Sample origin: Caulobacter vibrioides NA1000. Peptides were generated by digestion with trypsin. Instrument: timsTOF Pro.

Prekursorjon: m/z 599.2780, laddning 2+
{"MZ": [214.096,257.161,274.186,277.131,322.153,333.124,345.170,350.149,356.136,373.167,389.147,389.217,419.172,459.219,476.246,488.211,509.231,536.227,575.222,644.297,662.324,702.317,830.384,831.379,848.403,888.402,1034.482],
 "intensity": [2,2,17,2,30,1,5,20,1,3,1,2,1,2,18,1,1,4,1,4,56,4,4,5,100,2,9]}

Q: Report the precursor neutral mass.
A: In daltons, 1196.541, from (m/z − 1.00728) × 2.

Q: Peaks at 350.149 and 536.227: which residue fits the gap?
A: Gap: 186.078 | Match: tryptophan (W) | Residue mass: 186.079

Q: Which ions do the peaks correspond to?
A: 274.186 is y2 +VR, 389.217 is y3 +D, 476.246 is y4 +S, 662.324 is y5 +W, 848.403 is y6 +W, 1034.482 is y7 +W, 350.149 is b2 +YW, 536.227 is b3 +W, 257.161 is y2-NH3, 459.219 is y4-NH3, 831.379 is y6-NH3, 509.231 is y7-NH3++, 322.153 is a2, 345.170 is internal WW-CO, 373.167 is internal WW, 389.147 is internal WSD, 488.211 is internal WSDV, 575.222 is internal WWSD

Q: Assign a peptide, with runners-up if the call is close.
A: YWWWSDVR
Confidence: near certain, 99%

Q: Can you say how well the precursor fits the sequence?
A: That is an error of +0.9 ppm, since the calculated m/z is 599.2774.

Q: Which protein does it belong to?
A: TonB-dependent outer membrane channel HutA (hutA, A0A0H3CA06), residues 699 to 706.

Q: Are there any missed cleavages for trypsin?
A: There are none.